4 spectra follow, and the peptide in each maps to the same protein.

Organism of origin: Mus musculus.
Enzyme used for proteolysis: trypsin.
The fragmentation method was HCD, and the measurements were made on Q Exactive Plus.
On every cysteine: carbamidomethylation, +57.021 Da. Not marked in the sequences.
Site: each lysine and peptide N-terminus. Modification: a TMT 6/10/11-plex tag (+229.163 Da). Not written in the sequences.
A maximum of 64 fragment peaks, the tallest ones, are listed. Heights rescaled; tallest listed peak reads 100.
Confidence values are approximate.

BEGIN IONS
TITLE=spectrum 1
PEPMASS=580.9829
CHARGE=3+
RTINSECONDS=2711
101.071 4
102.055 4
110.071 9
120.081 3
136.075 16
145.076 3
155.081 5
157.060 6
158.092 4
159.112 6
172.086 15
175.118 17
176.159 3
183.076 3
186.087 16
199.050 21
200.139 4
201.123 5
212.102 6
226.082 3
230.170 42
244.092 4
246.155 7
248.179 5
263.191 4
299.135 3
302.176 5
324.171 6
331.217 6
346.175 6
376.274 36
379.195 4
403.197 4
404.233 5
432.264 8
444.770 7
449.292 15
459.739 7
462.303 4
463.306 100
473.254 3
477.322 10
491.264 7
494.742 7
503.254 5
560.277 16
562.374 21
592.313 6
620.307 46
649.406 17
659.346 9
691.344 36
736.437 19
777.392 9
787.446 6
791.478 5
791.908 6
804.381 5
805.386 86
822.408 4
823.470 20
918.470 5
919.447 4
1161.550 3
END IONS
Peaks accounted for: 102.055 immonium E, 158.092 internal AN-CO, 186.087 internal AN, 201.123 internal IS, 230.170 whole tag, 376.274 y1, 404.233 b2, 463.306 y2, 473.254 b3-H2O, 491.264 b3, 562.374 y3, 592.313 a4, 620.307 b4, 649.406 y4, 691.344 b5, 736.437 y5, 777.392 a6, 805.386 b6, 823.470 y6, 918.470 b7, 1161.550 b10-H2O
Peptide call: SSSEANISSSVSK, confident

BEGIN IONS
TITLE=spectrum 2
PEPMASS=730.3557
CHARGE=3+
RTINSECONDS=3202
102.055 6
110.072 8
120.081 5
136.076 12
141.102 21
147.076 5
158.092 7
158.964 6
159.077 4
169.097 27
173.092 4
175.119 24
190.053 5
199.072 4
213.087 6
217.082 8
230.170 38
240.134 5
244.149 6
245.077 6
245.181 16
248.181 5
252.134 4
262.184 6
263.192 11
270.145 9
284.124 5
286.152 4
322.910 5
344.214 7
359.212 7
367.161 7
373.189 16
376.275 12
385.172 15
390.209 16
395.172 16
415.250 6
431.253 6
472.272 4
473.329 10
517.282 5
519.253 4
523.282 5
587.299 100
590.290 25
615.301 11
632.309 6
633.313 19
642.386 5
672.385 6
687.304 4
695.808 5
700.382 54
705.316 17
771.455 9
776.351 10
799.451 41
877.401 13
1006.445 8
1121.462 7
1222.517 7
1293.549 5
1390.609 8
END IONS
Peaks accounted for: 102.055 immonium E, 141.102 internal PA-CO, 158.092 y1-NH3, 169.097 internal PA, 173.092 internal AT, 175.119 y1, 199.072 internal TD-H2O, 217.082 internal TD, 230.170 whole tag, 245.077 internal DE, 252.134 internal PAT-H2O, 270.145 internal PAT, 286.152 y3-NH3, 344.214 b1, 385.172 internal PATD, 390.209 y4, 415.250 b2, 472.272 b3, 519.253 y5, 587.299 b4, 590.290 y6, 672.385 a5, 687.304 y7-H2O, 695.808 y14 2+, 700.382 b5, 705.316 y7, 771.455 a6, 776.351 y8, 799.451 b6, 877.401 y9, 1006.445 y10, 1121.462 y11, 1222.517 y12, 1293.549 y13, 1390.609 y14
Peptide call: NAGDLVPATDETADAESGAR, confident

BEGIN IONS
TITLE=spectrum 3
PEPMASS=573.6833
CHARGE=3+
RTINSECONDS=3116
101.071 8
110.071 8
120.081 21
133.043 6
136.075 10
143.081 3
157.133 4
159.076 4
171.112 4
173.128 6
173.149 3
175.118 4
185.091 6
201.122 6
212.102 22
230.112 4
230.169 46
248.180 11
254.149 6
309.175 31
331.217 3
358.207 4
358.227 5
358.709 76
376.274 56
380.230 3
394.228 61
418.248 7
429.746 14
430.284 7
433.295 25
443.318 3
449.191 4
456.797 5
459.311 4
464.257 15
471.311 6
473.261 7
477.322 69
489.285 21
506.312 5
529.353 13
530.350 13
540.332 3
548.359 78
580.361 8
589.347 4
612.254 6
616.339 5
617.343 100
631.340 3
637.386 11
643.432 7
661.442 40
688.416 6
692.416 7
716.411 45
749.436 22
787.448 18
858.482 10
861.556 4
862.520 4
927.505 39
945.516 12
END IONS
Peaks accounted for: 101.071 immonium Q, 143.081 internal AA, 159.076 internal AS, 171.112 internal VA, 173.128 internal SL-CO, 201.122 internal SL, 212.102 internal AAS-H2O, 230.112 internal AAS, 230.169 whole tag, 376.274 y1, 418.248 b2, 459.311 y2-H2O, 477.322 y2, 489.285 b3, 530.350 y3-H2O, 548.359 y3, 589.347 a4, 617.343 b4, 643.432 y4-H2O, 661.442 y4, 688.416 a5, 716.411 b5, 787.448 b6, 858.482 b7, 861.556 y6, 927.505 b8-H2O, 945.516 b8
Peptide call: STAQVAASLLATK, confident

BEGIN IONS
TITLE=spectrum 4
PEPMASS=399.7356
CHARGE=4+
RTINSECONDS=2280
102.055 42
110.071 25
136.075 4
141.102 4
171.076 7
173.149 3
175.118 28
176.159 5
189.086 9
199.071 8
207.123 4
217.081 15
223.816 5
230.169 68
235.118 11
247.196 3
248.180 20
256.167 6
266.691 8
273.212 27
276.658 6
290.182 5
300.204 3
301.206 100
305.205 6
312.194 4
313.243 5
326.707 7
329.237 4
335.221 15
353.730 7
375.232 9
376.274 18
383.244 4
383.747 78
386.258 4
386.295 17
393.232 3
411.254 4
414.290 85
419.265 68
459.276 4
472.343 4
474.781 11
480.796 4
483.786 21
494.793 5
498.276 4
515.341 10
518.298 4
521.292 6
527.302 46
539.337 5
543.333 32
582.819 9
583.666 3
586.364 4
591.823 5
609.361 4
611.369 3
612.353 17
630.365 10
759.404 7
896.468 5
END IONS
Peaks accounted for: 102.055 immonium E, 110.071 immonium H, 175.118 y1, 189.086 internal ES-CO, 199.071 internal ES-H2O, 207.123 internal PH-CO, 217.081 internal ES, 223.816 y3 3+, 230.169 whole tag, 235.118 internal PH, 256.167 y4 3+, 266.691 y2 2+, 273.212 a1, 301.206 b1, 326.707 y3-NH3 2+, 335.221 y3 2+, 375.232 y4-NH3 2+, 383.747 y4 2+, 386.295 a2, 414.290 b2, 419.265 y5 2+, 474.781 y6-H2O 2+, 483.786 y6 2+, 515.341 a3, 518.298 y7-H2O 2+, 527.302 y7 2+, 543.333 b3, 582.819 y8-H2O 2+, 591.823 y8 2+, 612.353 b4-H2O, 630.365 b4, 759.404 b5
Peptide call: ALESEAPHKR, confident

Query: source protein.
CDKN2A-interacting protein (Cdkn2aip, Q8BI72).

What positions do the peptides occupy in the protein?
NAGDLVPATDETADAESGAR (42-61), ALESEAPHKR (223-232), SSSEANISSSVSK (317-329), STAQVAASLLATK (355-367).

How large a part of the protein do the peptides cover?
That is 56 of 563 residues, so 10%.